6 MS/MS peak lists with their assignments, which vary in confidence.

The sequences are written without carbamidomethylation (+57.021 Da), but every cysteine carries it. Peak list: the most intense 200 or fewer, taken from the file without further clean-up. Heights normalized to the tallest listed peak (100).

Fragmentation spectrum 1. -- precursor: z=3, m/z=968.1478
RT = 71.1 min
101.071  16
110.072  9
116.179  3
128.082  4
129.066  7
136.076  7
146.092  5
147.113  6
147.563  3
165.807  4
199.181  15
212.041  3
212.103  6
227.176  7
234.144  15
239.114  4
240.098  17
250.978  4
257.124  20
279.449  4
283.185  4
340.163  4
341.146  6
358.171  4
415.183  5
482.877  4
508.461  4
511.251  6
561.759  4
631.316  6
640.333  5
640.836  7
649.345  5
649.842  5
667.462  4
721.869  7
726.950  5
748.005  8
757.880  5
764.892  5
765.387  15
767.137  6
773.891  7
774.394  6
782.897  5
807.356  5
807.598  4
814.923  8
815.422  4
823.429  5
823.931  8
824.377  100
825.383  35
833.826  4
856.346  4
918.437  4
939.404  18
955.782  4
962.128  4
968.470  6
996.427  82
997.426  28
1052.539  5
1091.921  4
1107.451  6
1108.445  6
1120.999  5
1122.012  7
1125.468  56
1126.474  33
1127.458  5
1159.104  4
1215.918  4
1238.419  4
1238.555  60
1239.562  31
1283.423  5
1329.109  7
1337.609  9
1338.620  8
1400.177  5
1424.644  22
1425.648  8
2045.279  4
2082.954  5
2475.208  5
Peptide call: (+43.01)-ICRIITKGTQTYSVLEGDPSENYSK, probability 0.85; or ICRIITK(+43.01)GTQTYSVLEGDPSENYSK, probability 0.05
Molecular formula: C124H200N34O44S; Error: +1.3 ppm; Protein's organism: Homo sapiens
Fragment matches (best match):
mz,ion
147.113,y1+
234.144,y2+
511.251,y4+
824.377,y7+
939.404,y8+
996.427,y9+
1125.468,y10+
1238.555,y11+
1337.609,y12+
1424.644,y13+
807.356,y7-NH3+
1107.451,y10-H2O+
823.931,b14-H2O++
199.181,int II-CO
227.176,int II
415.183,int LEGD
101.071,imm. Q
136.076,imm. Y
825.383,y7+ M+1
997.426,y9+ M+1
1108.445,y10-H2O+ M+1
1126.474,y10+ M+1
1239.562,y11+ M+1
1338.620,y12+ M+1
1425.648,y13+ M+1

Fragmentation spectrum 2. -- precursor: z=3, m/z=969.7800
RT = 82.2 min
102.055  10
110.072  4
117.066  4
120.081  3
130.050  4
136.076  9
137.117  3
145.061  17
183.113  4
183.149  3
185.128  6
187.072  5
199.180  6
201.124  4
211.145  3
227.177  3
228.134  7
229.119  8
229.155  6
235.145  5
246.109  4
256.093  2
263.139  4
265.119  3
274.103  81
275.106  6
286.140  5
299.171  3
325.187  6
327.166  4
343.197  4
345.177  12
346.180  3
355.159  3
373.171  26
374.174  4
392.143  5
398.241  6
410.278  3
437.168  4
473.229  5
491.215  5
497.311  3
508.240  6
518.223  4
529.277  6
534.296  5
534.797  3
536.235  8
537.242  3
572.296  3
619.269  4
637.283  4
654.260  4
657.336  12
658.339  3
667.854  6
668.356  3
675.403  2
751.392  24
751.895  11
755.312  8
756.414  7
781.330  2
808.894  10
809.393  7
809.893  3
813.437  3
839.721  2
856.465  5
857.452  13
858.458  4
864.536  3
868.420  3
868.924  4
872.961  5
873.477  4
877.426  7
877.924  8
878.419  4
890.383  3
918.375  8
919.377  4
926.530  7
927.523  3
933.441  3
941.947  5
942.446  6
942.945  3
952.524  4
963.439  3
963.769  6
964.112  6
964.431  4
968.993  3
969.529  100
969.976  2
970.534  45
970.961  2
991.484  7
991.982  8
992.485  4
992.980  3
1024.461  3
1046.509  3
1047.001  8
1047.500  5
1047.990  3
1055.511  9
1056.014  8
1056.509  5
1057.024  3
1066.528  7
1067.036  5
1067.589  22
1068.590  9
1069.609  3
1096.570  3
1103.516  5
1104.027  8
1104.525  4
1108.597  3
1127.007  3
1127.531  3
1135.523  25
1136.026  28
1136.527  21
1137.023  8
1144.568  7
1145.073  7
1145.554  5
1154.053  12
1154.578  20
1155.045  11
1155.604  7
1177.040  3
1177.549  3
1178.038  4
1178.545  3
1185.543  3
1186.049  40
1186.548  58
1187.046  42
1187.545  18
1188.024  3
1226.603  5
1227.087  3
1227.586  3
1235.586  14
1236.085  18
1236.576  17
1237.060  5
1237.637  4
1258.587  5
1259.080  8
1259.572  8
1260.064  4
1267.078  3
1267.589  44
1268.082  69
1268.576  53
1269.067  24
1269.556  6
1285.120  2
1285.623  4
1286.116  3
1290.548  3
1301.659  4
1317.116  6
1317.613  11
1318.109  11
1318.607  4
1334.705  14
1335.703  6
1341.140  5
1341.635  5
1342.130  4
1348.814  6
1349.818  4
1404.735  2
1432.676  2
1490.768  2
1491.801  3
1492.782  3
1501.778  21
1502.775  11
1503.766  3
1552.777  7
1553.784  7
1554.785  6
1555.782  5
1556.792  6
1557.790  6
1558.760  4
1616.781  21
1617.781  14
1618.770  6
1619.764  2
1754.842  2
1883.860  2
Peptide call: SGEVYTCQVEHPSVTSPLTVEWSARS as its M+1 isotope, probability 0.85; or none of these, probability 0.15
Molecular formula: C125H192N34O44S
Fragment matches:
mz,ion
991.484,y18++
1055.511,y19++
1186.049,y21++
1267.589,y22++
1317.116,y23++
145.061,b2+
274.103,b3+
373.171,b4+
536.235,b5+
637.283,b6+
1290.548,b11+
1501.778,y14-H2O+
751.392,y14-H2O++
868.924,y16-NH3++
933.441,y17-NH3++
1046.509,y19-H2O++
1047.001,y19-NH3++
1258.587,y22-H2O++
256.093,b3-H2O+
355.159,b4-H2O+
518.223,b5-H2O+
619.269,b6-H2O+
1235.586,b22-NH3++
117.066,a2+
246.109,a3+
345.177,a4+
508.240,a5+
963.439,precursor-H2O+++
963.769,precursor-NH3+++
183.113,int VT-H2O
183.149,int PL-CO
187.072,int GE
201.124,int VT
211.145,int PL
228.134,int QV
229.119,int EV
235.145,int VY-CO
263.139,int VY
265.119,int YT
286.140,int GEV
102.055,imm. E
110.072,imm. H
136.076,imm. Y
275.106,b3+ M+1
346.180,a4+ M+1
374.174,b4+ M+1
537.242,b5+ M+1
751.895,y14-H2O++ M+1
964.112,precursor-NH3+++ M+1
991.982,y18++ M+1
992.485,y18++ M+2
992.980,y18++ M+3
1047.500,y19-NH3++ M+1
1056.014,y19++ M+1
1056.509,y19++ M+2
1186.548,y21++ M+1
1187.046,y21++ M+2
1187.545,y21++ M+3
1236.085,b22-NH3++ M+1
1259.080,y22-H2O++ M+1
1259.572,y22-H2O++ M+2
1260.064,y22-H2O++ M+3
1268.082,y22++ M+1
1268.576,y22++ M+2
1269.067,y22++ M+3
1317.613,y23++ M+1
1318.109,y23++ M+2
1318.607,y23++ M+3
1502.775,y14-H2O+ M+1
1503.766,y14-H2O+ M+2

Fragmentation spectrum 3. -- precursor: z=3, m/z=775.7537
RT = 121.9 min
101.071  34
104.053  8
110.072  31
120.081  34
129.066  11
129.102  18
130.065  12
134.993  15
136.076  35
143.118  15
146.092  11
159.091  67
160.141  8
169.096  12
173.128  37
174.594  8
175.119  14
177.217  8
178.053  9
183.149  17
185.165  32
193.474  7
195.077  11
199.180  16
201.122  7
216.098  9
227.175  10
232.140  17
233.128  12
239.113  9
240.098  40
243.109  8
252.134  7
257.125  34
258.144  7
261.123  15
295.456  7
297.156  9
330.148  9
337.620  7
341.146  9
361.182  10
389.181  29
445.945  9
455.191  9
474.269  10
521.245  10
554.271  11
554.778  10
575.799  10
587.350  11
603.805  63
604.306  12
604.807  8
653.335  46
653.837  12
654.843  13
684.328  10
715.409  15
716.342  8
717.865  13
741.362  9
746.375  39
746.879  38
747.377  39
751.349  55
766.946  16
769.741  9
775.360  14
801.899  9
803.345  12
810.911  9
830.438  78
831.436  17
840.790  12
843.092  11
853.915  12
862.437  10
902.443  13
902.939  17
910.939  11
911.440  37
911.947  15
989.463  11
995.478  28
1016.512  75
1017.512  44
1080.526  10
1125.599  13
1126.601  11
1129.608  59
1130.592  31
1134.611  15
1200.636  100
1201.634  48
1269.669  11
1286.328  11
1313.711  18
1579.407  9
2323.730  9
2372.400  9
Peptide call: EKGRAVKN(+0.98)QIALWDQLLEGR, probability 0.45; or EKGRAVKNQIALWDQLLEGR as its M+1 isotope, probability 0.25; or EKGRAVKNQ(+0.98)IALWDQLLEGR, probability 0.20
Protein's organism: Homo sapiens
Fragment matches (best match):
mz,ion
175.119,y1+
232.140,y2+
361.182,y3+
474.269,y4+
587.350,y5+
715.409,y6+
830.438,y7+
1016.512,y8+
1129.608,y9+
1200.636,y10+
1313.711,y11+
258.144,b2+
297.156,b3-H2O+
101.071,imm. Q
159.091,imm. W
831.436,y7+ M+1
1017.512,y8+ M+1
1201.634,y10+ M+1

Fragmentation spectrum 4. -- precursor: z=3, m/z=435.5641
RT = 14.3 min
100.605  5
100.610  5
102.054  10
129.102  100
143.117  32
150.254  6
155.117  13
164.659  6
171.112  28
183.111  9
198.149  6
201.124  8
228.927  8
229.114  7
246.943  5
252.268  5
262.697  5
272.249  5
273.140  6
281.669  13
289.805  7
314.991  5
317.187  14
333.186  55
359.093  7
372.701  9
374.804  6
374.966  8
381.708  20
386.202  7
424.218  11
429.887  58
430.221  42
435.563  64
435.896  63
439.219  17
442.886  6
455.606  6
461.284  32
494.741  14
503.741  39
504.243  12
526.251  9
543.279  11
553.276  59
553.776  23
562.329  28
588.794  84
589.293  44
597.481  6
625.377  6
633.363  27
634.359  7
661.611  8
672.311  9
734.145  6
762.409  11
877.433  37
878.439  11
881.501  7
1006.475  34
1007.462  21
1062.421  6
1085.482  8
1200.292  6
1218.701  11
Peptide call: KAVEDEATKGTR, probability 0.99
Molecular formula: C53H93N17O21; Error: -2.1 ppm; Protein's organism: Homo sapiens
Fragment matches:
mz,ion
333.186,y3+
461.284,y4+
562.329,y5+
281.669,y5++
633.363,y6+
317.187,y6++
762.409,y7+
381.708,y7++
877.433,y8+
439.219,y8++
1006.475,y9+
503.741,y9++
553.276,y10++
588.794,y11++
543.279,b5+
672.311,b6+
372.701,y7-H2O++
494.741,y9-H2O++
183.111,b2-NH3+
526.251,b5-NH3+
429.887,precursor-NH3+++
435.563,precursor+++
143.117,int AV-CO
171.112,int AV
102.054,imm. E
430.221,precursor-NH3+++ M+1
435.896,precursor+++ M+1
504.243,y9++ M+1
553.776,y10++ M+1
589.293,y11++ M+1
878.439,y8+ M+1

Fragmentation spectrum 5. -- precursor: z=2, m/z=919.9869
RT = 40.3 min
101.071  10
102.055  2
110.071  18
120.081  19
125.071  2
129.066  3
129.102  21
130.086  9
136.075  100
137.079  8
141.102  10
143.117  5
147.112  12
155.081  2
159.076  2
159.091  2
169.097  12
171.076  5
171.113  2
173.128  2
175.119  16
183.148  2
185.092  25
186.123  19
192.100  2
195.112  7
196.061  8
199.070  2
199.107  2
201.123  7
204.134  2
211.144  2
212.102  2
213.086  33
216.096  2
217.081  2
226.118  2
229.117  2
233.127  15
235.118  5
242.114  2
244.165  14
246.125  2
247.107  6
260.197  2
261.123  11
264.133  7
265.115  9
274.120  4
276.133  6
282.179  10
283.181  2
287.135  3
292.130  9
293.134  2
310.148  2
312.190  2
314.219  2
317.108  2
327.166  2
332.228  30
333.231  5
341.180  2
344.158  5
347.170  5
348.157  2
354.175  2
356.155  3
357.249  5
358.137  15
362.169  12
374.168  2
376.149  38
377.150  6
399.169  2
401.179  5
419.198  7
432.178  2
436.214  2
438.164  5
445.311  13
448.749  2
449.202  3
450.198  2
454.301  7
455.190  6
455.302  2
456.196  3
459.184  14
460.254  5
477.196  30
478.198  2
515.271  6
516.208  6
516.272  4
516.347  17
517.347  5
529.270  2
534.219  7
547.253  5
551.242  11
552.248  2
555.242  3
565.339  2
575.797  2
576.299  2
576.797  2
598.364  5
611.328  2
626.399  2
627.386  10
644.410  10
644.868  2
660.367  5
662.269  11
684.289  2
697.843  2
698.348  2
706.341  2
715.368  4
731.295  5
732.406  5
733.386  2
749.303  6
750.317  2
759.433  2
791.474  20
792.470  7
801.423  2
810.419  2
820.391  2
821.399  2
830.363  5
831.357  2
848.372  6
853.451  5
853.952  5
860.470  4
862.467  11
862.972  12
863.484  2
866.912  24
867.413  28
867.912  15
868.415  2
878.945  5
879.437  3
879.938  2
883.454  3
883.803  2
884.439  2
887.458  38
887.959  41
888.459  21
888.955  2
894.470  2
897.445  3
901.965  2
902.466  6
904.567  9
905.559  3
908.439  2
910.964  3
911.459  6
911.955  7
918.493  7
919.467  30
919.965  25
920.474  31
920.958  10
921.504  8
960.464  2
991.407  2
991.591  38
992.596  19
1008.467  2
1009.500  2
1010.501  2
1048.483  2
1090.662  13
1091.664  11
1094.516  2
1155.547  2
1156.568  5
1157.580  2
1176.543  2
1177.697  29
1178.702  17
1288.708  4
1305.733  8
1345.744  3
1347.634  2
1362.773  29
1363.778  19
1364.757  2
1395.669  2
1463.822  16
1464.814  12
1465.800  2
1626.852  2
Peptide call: DPYTGQSVSLFQALKKG, probability 0.99
Molecular formula: C83H131N21O26; Error: +1.0 ppm; Protein's organism: Homo sapiens
Fragment matches:
mz,ion
204.134,y2+
332.228,y3+
445.311,y4+
516.347,y5+
644.410,y6+
791.474,y7+
904.567,y8+
991.591,y9+
1090.662,y10+
1177.697,y11+
1305.733,y12+
1362.773,y13+
1463.822,y14+
732.406,y14++
1626.852,y15+
862.467,y16++
213.086,b2+
376.149,b3+
477.196,b4+
534.219,b5+
662.269,b6+
749.303,b7+
848.372,b8+
1048.483,b10+
186.123,y2-H2O+
314.219,y3-H2O+
627.386,y6-NH3+
1288.708,y12-NH3+
644.868,y12-NH3++
1345.744,y13-NH3+
853.451,y16-H2O++
358.137,b3-H2O+
459.184,b4-H2O+
516.208,b5-H2O+
731.295,b7-H2O+
830.363,b8-H2O+
185.092,a2+
348.157,a3+
449.202,a4+
910.964,precursor-H2O++
911.459,precursor-NH3++
159.076,int TG
173.128,int SL-CO
201.123,int SL
216.096,int QS
233.127,int PY-CO
247.107,int YT-H2O
261.123,int PY
265.115,int YT
276.133,int FQ
287.135,int TGQ
344.158,int PYT-H2O
347.170,int FQA
362.169,int PYT
374.168,int TGQS
450.198,int YTGQ
460.254,int LFQA
547.253,int PYTGQ
101.071,imm. Q
120.081,imm. F
136.075,imm. Y
137.079,imm. Y M+1
333.231,y3+ M+1
377.150,b3+ M+1
478.198,b4+ M+1
517.347,y5+ M+1
853.952,y16-H2O++ M+1
862.972,y16++ M+1
911.955,precursor-NH3++ M+1
992.596,y9+ M+1
1091.664,y10+ M+1
1178.702,y11+ M+1
1363.778,y13+ M+1
1464.814,y14+ M+1

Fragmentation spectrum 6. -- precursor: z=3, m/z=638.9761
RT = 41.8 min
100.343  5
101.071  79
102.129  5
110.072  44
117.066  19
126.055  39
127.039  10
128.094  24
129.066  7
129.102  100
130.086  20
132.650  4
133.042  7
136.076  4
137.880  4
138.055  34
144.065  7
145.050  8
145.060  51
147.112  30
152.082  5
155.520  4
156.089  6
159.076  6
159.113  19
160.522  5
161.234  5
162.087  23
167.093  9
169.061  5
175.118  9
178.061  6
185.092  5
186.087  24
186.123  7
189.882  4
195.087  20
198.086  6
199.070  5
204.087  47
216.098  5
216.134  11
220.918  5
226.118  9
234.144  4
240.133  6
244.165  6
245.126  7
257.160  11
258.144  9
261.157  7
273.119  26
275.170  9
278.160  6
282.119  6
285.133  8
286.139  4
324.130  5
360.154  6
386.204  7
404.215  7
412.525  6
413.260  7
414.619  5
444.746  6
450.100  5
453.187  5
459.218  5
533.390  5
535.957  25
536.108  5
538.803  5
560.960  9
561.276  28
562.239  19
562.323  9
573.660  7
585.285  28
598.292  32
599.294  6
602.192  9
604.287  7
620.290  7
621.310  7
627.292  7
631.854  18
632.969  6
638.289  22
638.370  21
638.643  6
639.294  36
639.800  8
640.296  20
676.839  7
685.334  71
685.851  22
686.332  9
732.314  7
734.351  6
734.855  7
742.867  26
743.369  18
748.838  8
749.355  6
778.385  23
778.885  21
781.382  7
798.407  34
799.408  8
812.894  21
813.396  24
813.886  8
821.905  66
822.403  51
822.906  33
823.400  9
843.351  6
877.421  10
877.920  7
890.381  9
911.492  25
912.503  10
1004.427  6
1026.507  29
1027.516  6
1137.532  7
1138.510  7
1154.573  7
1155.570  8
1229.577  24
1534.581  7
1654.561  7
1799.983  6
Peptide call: SGQSADSKQDLLSHEQKG, probability 0.99
Molecular formula: C77H127N25O32; Error: -0.7 ppm; Protein's organism: Homo sapiens
Fragment matches:
mz,ion
598.292,y5+
685.334,y6+
798.407,y7+
911.492,y8+
1026.507,y9+
1154.573,y10+
742.867,y13++
778.385,y14++
821.905,y15++
145.060,b2+
273.119,b3+
360.154,b4+
1004.427,b10+
186.123,y2-H2O+
781.382,y7-NH3+
676.839,y12-NH3++
734.351,y13-NH3++
812.894,y15-H2O++
813.396,y15-NH3++
877.421,y16-NH3++
117.066,a2+
245.126,a3+
632.969,precursor-H2O+++
386.204,int EQK
459.218,int DSKQ
101.071,imm. Q
110.072,imm. H
599.294,y5+ M+1
686.332,y6+ M+1
734.855,y13-NH3++ M+1
743.369,y13++ M+1
778.885,y14++ M+1
799.408,y7+ M+1
822.403,y15++ M+1
822.906,y15++ M+2
877.920,y16-NH3++ M+1
912.503,y8+ M+1
1027.516,y9+ M+1
1155.570,y10+ M+1

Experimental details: Organism: Homo sapiens. Fragmentation used: HCD.